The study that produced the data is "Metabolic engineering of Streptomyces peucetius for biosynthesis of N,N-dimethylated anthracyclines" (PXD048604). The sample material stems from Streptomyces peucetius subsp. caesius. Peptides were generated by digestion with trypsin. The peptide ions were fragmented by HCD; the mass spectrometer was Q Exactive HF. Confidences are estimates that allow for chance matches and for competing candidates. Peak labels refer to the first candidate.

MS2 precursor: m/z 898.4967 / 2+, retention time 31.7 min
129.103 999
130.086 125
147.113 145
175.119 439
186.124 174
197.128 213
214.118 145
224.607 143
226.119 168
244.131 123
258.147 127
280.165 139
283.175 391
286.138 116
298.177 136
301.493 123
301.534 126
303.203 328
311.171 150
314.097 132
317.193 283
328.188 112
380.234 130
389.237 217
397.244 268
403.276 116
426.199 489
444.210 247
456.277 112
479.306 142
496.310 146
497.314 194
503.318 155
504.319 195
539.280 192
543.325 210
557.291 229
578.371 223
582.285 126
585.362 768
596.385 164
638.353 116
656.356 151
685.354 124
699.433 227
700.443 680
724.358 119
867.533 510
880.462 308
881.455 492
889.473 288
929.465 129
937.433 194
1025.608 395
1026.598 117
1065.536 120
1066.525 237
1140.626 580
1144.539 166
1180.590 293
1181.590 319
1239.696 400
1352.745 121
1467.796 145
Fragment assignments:
- y(1)-H2O+, 129.103
- y(1)-NH3+, 130.086
- y(1)+, 147.113
- y(2)-H2O+, 258.147
- b(3)-H2O+, 311.171
- int. DLV, 328.188
- y(3)+, 389.237
- b(4)-H2O+, 426.199
- b(4)+, 444.210
- b(5)-H2O+, 539.280
- b(5)+, 557.291
- y(5)+, 585.362
- b(6)-H2O+, 638.353
- b(6)+, 656.356
- y(7)+, 867.533
- precursor-H2O++, 889.473
- b(9)+, 929.465
- y(9)+, 1025.608
- y(10)+, 1140.626
- y(11)+, 1239.696
- y(13)+, 1467.796
Proposed sequence: EAKDLVDGTPK[Carbamidomethyl]PVLEK - 75%
Precursor neutral mass: 1794.979 Da